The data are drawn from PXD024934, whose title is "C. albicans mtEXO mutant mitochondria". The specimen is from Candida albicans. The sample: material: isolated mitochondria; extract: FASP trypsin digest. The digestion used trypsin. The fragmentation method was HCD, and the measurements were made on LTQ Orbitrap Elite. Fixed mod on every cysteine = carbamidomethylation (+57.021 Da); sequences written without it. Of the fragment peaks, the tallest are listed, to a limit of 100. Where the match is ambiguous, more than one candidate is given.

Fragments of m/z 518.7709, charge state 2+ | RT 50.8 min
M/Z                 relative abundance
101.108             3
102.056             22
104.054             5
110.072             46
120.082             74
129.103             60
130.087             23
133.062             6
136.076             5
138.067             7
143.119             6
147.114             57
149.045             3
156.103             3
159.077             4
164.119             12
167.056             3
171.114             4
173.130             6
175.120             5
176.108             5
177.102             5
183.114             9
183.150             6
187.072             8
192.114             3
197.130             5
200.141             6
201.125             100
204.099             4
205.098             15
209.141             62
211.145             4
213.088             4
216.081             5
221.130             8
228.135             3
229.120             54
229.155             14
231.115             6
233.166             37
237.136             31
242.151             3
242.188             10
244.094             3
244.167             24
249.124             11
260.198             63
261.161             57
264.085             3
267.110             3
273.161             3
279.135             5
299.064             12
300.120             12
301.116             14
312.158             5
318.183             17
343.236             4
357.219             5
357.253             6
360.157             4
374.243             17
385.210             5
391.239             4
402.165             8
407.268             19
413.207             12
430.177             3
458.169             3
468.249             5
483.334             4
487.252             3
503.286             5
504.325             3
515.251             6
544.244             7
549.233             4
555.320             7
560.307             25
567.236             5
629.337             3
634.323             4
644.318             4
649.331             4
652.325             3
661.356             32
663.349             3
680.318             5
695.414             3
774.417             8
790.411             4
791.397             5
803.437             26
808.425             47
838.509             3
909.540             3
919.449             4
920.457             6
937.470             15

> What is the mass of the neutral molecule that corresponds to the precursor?
Result 1035.527 Da; calc: (m/z − 1.00728) × 2.

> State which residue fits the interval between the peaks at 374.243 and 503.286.
Gap: 129.043 | Match: glutamate (E) | Residue mass: 129.043

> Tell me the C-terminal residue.
Lysine (K).

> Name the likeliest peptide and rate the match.
VEFTGENLK
Est. probability: 99%

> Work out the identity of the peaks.
a2: 201.125
Imm-F: 120.082
y2: 260.198
y1-H2O: 129.103
y1: 147.114
b2: 229.120
y7: 808.425
y6: 661.356
y5: 560.307
y1-NH3: 130.087
Imm-E: 102.056
y3: 374.243
y8: 937.470
int. GEN: 301.116
y2-H2O: 242.188
int. TGEN: 402.165
y3-NH3: 357.219
y4: 503.286
y7-NH3: 791.397
y7-H2O: 790.411
Imm-K: 101.108

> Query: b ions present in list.
b2.

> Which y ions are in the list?
y1, y2, y3, y4, y5, y6, y7 and y8.